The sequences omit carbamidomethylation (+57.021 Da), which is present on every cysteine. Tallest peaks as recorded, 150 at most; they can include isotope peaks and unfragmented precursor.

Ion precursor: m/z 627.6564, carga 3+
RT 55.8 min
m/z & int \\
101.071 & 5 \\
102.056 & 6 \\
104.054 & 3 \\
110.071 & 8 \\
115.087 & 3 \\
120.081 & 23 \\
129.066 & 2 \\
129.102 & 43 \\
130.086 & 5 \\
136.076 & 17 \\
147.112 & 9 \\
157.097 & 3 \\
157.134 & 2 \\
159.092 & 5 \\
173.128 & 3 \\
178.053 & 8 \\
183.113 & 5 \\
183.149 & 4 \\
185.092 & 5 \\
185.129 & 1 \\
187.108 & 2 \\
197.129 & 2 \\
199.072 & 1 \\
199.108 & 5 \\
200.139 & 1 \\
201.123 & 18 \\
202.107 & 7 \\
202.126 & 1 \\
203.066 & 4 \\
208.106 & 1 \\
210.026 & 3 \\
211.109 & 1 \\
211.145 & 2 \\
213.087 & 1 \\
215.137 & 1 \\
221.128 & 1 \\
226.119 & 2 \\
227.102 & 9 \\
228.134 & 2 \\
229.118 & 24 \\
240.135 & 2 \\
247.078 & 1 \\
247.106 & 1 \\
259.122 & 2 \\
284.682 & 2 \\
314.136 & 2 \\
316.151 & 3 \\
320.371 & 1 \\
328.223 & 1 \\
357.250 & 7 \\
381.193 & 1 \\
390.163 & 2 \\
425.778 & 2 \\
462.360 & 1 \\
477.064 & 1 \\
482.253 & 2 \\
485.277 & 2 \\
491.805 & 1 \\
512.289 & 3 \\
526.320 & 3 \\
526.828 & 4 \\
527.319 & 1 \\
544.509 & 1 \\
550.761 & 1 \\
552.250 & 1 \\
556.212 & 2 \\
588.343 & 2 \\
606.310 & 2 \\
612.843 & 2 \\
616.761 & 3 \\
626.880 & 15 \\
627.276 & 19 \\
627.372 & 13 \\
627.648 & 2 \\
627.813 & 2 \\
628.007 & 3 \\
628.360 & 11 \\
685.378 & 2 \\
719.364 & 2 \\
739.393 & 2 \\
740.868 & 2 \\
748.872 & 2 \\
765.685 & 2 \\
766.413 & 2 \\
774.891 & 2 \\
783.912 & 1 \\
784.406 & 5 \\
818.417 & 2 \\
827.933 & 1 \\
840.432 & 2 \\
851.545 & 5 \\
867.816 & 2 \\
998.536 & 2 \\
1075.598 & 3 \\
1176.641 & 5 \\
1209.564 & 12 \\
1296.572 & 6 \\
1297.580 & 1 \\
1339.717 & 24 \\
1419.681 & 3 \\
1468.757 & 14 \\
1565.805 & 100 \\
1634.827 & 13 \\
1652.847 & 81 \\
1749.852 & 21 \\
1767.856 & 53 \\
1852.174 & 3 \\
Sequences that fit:
1. IDSPEYTWVRYNPLK (prob. 99%)
Mods: none
Molecular formula: C88H129N21O25
Calculated monoisotopic mass: 1879.9468 Da
Error: +0.3 ppm
Bonds covered: 9 of 14
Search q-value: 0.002
Protein: Gastrokine-2 (Gkn2, Q9CQS6)
Protein's organism: Mus musculus
Order not shown by the fragments: W8-N12, P13-L14
Annotation:
y12 1565.805
y13 1652.847
y14 1767.856
y1-H2O 129.102
y10 1339.717
b2 229.118
y14-H2O 1749.852
a2 201.123
immonium Y 136.076
y11 1468.757
y13-H2O 1634.827
PE internal 227.102
y1 147.112
y3 357.250
immonium E 102.056
immonium W 159.092
y1-NH3 130.086
SP internal 185.092
y9 1176.641
PE-CO internal 199.108
PL-CO internal 183.149
DS internal 203.066
b3 316.151
SP-CO internal 157.097
y8 1075.598
y13-NH3^2 818.417
SPE internal 314.136
y12-NH3^2 774.891
PEY internal 390.163
PL internal 211.145
b2-H2O 211.109
a2 iso1 202.126

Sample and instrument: Sample: Mus musculus. Note that the peptides were measured with no protease digestion. Tandem mass spectra were obtained on Q Exactive.